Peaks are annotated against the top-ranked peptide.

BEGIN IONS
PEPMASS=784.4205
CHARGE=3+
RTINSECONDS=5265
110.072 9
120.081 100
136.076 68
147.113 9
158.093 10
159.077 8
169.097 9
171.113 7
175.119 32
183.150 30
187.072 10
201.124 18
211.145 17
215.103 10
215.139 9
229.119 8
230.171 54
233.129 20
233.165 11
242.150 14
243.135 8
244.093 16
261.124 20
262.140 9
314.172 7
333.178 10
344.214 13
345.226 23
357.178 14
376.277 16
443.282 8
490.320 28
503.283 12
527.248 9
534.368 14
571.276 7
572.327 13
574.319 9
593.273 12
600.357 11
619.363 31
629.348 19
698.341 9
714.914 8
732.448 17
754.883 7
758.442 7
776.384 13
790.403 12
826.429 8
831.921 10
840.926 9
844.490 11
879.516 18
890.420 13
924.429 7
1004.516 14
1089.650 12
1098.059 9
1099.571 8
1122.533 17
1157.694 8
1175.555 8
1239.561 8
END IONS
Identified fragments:
120.081: F immonium
136.076: Y immonium
215.103: b2
230.171: tag ion
357.178: int DIQ
376.277: y1
490.320: y2
571.276: b5
593.273: int PYFNA
619.363: y3
732.448: y4
879.516: y5
1089.650: y7
Peptide call: VDIQDVPYFNAPIFLENK[+229.1629]
Probability correct: 0.90
Modified residues: a TMT 6/10/11-plex tag on K18
Calculated monoisotopic mass: 2350.2412 Da
Precursor mass error: -0.6 ppm
Matched intensity: 39%
Cleavages seen: 8 of 17
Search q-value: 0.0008
Precursor neutral mass: 2350.240 Da
Stretches of unproven order: V1-D2, I3-D5, V6-A11, P12-I13

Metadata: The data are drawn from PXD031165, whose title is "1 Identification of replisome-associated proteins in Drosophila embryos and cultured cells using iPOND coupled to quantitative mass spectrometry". The sample was sourced from Drosophila melanogaster. iPOND (isolation of proteins on nascent DNA) coupled to TMT quantitative proteomics was used to identify replication fork-associated proteins in post-MZT Drosophila embryos and cultured S2 cells. EdU pulse-labelled samples were compared with thymidine chase controls across biological replicates multiplexed in one TMT experiment per system. Sample details: extract: iPOND streptavidin pull-down of EdU-labelled nascent chromatin; multiplexed conditions: EdU pulse and thymidine chase replicates. Proteins were cut into peptides with trypsin. Fragmentation = HCD.